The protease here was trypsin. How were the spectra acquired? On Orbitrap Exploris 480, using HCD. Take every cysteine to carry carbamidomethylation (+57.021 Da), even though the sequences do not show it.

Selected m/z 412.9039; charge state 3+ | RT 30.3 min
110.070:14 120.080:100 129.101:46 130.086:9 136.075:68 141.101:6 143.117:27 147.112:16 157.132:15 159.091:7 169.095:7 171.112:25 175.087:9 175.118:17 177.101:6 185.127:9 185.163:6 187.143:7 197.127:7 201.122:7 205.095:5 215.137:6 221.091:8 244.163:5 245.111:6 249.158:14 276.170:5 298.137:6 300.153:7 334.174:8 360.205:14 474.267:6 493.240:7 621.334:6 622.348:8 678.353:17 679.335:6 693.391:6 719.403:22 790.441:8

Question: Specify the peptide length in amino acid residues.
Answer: 11 amino acid residues.

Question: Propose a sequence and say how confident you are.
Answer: IYGLAPAEFKK [98%]

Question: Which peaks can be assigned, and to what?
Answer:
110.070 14 ?
120.080 100 imm(F)
129.101 46 y1-H2O+
130.086 9 y1-NH3+
136.075 68 imm(Y)
141.101 6 int(AP-CO)
143.117 27 int(GL-CO)
147.112 16 y1+
157.132 15 int(LA-CO)
159.091 7 ?
169.095 7 int(AP)
171.112 25 int(GL)
175.087 9 ?
175.118 17 ?
177.101 6 ?
185.127 9 int(LA)
185.163 6 ?
187.143 7 ?
197.127 7 ?
201.122 7 ?
205.095 5 ?
215.137 6 ?
221.091 8 int(YG)
244.163 5 ?
245.111 6 ?
249.158 14 a2+
276.170 5 int(FK)
298.137 6 int(PAE)
300.153 7 ?
334.174 8 b3+
360.205 14 y6++
474.267 6 ?
493.240 7 ?
621.334 6 ?
622.348 8 y5+
678.353 17 ?
679.335 6 ?
693.391 6 ?
719.403 22 y6+
790.441 8 y7+

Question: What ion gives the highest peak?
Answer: It is imm(F) at m/z 120.080: the immonium ion of phenylalanine.

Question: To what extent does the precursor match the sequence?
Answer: By calculation the m/z is 412.9044, which means an error of -1.2 ppm.

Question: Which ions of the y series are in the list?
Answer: y1, y5, y6 and y7.

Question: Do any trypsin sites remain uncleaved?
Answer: After K10; 1 in total.